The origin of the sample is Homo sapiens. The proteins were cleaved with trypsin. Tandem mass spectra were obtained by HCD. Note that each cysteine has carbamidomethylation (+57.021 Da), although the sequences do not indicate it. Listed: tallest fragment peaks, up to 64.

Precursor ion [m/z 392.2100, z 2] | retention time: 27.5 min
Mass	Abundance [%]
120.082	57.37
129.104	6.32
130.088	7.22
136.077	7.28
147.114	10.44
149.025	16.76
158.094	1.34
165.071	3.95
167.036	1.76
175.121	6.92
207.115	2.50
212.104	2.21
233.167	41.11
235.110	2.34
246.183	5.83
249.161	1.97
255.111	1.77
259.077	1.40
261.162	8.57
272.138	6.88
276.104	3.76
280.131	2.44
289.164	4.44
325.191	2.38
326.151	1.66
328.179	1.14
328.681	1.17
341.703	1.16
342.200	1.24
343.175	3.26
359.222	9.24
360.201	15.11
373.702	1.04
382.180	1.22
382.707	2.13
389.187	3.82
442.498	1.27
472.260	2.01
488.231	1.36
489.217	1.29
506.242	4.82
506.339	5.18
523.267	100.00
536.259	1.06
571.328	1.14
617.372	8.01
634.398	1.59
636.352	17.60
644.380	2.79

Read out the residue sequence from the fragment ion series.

The neutral mass calculated from the precursor m/z 392.2100 and charge 2+ is 782.405 Da.

y ions: C-terminus first, starting mass water plus a proton (19.018):
y1 175.121: +156.103 = R
y2 289.164: +114.043 = N
y3 360.201: +71.037 = A
y4 523.267: +163.066 = Y
y5 636.352: +113.085 = L/I
Last y ion to whole peptide (MH+): 147.06 = F

The peptide in the match is FLYANR, at 782.408 Da by calculation. Caveat: nothing in these steps tells L from I.

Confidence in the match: 0.90
Fragment assignments:
imm F 120.082
imm Y 136.077
y1-NH3 158.094
y1 175.121
internal YA-CO 207.115
a2 233.167
internal YA 235.110
b2 261.162
y2-NH3 272.138
y2 289.164
y3-NH3 343.175
y3 360.201
y4-NH3 506.242
y4 523.267
y5 636.352